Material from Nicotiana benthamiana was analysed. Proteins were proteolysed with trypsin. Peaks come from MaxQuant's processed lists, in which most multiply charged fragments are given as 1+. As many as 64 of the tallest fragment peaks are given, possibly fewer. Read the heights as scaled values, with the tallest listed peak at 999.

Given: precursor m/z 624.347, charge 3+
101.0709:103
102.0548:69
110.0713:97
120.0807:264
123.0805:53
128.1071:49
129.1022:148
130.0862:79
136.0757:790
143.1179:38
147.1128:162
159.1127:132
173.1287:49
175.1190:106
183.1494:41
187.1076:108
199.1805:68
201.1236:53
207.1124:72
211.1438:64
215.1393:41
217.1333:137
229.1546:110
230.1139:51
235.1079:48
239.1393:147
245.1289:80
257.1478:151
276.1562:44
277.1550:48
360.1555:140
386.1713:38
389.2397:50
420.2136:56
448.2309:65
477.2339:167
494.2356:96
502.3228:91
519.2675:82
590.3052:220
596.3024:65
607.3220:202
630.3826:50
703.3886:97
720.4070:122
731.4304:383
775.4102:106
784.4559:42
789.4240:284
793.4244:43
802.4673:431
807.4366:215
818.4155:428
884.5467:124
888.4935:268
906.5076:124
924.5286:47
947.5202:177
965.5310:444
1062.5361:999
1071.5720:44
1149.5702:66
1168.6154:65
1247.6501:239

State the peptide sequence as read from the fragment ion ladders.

Precursor at m/z 624.347 and 3+, hence neutral mass 1870.019 Da.

y series, C-terminal end first, starting from the mass of water plus a proton (19.018):
y1 147.1128: +128.0950 = K
y2 276.1562: +129.0434 = E
y3 389.2397: +113.0835 = L/I
y4 502.3228: +113.0831 = L/I
y5 630.3826: +128.0598 = Q
y6 731.4304: +101.0478 = T
y7 802.4673: +71.0369 = A
y8 965.5310: +163.0637 = Y
Step from the final y ion to the whole peptide (MH+): 905.50 = an unresolved gap

Starting from a proton (1.007), the b series reads from the N-terminus:
b? 494.2356: +493.2283 = an unresolved gap
b? 607.3220: +113.0864 = L/I
b? 720.4070: +113.0850 = L/I
b? 807.4366: +87.0296 = S
b? 906.5076: +99.0710 = V

Partial sequence: [493.2283]LLSVYATQLLEK. L stands for leucine or isoleucine, which have the same mass.

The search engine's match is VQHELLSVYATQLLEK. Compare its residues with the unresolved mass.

VQHE accounts for the 493.2283 gap (calc. 493.228).
The whole peptide comes to 1870.020 Da, against 1870.019 measured.

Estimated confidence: 0.99
Annotation: 101.0709 -> imm Q | 102.0548 -> imm E | 110.0713 -> imm H | 129.1022 -> y1-H2O | 130.0862 -> y1-NH3 | 136.0757 -> imm Y | 147.1128 -> y1 | 159.1127 -> internal SV-CO | 173.1287 -> internal LS-CO | 187.1076 -> internal SV | 201.1236 -> internal LS | 207.1124 -> internal YA-CO | 230.1139 -> internal TQ | 235.1079 -> internal YA | 276.1562 -> y2 | 389.2397 -> y3 | 494.2356 -> b4 | 502.3228 -> y4 | 607.3220 -> b5 | 630.3826 -> y5 | 720.4070 -> b6 | 731.4304 -> y6 | 784.4559 -> y7-H2O | 789.4240 -> b7-H2O | 802.4673 -> y7 | 807.4366 -> b7 | 888.4935 -> b8-H2O | 906.5076 -> b8 | 947.5202 -> y8-H2O | 965.5310 -> y8